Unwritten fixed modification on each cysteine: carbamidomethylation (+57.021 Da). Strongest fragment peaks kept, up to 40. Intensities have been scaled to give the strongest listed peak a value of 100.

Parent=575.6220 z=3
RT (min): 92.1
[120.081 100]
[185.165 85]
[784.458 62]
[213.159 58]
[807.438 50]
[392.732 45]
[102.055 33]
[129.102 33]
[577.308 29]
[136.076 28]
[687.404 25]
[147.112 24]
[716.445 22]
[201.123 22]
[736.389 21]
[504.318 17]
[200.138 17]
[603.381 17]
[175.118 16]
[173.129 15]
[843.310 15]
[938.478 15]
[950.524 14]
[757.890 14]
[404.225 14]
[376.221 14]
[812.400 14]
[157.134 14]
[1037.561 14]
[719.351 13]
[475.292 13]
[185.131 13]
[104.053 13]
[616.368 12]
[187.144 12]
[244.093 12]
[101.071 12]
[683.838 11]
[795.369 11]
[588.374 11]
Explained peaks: 147.112 [y1+]; 812.400 [y7+]; 185.131 [b2+]; 129.102 [y1-H2O+]; 795.369 [y7-NH3+]; 157.134 [a2+]; 101.071 [imm Q]; 102.055 [imm E]; 104.053 [imm M]; 120.081 [imm F]
What it could be:
1) IALQGTEAEGM(+15.99)SNLFK [low, 60%]
2) something else [low, 40%]
Precursor neutral mass: 1723.844 Da

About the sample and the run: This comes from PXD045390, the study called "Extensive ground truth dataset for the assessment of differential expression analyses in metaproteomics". Protease: trypsin. The peptide ions were fragmented by HCD; the mass spectrometer was Orbitrap Exploris 480.